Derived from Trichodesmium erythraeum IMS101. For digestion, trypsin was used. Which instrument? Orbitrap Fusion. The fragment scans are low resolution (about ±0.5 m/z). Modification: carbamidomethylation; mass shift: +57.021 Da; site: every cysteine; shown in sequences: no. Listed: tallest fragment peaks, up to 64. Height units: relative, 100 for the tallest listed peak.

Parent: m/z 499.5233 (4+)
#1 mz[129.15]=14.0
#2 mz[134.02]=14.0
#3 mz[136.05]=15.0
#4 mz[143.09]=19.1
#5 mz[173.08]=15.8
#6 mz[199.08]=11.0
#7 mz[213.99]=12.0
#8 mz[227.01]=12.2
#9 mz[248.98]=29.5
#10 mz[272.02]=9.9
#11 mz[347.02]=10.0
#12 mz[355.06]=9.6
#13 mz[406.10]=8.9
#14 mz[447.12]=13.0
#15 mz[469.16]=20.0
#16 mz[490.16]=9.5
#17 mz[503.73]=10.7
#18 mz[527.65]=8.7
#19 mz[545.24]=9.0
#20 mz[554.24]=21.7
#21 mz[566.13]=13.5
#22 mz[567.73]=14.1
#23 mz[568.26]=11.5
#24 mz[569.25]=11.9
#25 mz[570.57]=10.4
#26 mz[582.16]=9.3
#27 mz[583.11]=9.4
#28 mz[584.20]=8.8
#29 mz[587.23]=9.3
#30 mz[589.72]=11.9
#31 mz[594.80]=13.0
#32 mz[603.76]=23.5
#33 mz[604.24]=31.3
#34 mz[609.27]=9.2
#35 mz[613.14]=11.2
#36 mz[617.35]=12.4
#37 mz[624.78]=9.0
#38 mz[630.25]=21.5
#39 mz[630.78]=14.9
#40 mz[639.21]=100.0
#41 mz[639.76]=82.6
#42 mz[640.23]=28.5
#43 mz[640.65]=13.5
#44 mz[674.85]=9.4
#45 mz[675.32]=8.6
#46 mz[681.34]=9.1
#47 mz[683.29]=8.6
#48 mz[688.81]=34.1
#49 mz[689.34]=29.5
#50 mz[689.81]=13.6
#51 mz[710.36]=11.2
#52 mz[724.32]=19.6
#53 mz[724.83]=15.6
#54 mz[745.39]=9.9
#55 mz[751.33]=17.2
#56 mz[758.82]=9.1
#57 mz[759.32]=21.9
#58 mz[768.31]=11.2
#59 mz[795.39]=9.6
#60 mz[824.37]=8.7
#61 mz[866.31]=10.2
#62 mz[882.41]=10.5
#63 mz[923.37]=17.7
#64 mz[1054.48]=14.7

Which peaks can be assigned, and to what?
639.21 is b11^2+, 688.81 is b12^2+, 604.24 is b10^2+, 248.98 is y2, 554.24 is b9^2+, 724.32 is b13^2+, 134.02 is y1, 768.31 is b14^2+, 824.37 is b15^2+

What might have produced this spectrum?
IRKPTCHITVAVASLVDD - 0.99

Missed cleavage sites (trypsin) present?
The peptide has 1, after R2.